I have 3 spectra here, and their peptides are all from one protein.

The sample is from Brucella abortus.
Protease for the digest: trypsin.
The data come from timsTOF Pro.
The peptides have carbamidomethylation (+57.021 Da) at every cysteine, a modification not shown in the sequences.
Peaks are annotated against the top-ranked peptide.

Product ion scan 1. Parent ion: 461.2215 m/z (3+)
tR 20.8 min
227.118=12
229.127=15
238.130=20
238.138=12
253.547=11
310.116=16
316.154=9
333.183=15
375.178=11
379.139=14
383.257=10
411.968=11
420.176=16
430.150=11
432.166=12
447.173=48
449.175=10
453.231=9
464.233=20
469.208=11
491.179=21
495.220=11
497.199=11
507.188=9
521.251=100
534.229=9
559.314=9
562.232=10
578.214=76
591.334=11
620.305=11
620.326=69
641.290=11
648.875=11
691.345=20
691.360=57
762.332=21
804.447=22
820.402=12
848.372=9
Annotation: [(333.183, "y(3)+"), (464.233, "y(4)+"), (521.251, "y(5)+"), (620.326, "y(6)+"), (691.360, "y(7)+"), (804.447, "y(8)+"), (310.116, "b(3)+"), (447.173, "b(4)+"), (578.214, "b(5)+"), (762.332, "b(7)+"), (229.127, "y(2)-NH3+"), (453.231, "internal HMLA")]
Top hit: DHGHMLAVGMSAR, 99%

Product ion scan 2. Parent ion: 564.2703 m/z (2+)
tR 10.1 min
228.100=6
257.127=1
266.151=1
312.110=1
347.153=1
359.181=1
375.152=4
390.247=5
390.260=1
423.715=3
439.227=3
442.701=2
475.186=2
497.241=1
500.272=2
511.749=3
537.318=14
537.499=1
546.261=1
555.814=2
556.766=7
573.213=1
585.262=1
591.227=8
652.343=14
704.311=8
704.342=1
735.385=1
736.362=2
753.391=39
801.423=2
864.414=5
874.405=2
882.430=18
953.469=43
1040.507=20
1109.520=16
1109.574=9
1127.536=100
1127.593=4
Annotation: [(390.247, "y(3)+"), (537.318, "y(4)+"), (652.343, "y(5)+"), (753.391, "y(6)+"), (882.430, "y(7)+"), (953.469, "y(8)+"), (1040.507, "y(9)+"), (375.152, "b(4)+"), (591.227, "b(6)+"), (735.385, "y(6)-H2O+"), (736.362, "y(6)-NH3+"), (511.749, "y(9)-H2O++"), (228.100, "b(3)-H2O+"), (573.213, "b(6)-H2O+"), (1127.536, "precursor+")]
Top hit: SSAETDFSKR, 99%

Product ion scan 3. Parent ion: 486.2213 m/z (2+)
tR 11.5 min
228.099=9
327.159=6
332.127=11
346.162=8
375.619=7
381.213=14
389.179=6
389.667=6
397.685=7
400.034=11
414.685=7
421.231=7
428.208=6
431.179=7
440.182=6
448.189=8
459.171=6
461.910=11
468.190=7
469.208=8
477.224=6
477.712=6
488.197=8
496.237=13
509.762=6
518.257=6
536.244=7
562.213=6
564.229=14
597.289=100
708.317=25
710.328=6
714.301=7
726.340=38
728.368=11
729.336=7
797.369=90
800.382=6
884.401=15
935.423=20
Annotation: [(381.213, "y(3)+"), (496.237, "y(4)+"), (597.289, "y(5)+"), (797.369, "y(7)+"), (884.401, "y(8)+"), (708.317, "y(6)-H2O+"), (228.099, "b(3)-H2O+"), (477.712, "precursor-NH3++")]
Top hit: SSAETDFSK, 99%

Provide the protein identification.
Pyruvate dehydrogenase E1 component subunit alpha (pdhA, Q57D10).

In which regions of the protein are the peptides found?
DHGHMLAVGMSAR (93-105), SSAETDFSK (211-219), SSAETDFSKR (211-220).

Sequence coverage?
Together they cover 23 out of 346 residues (7%).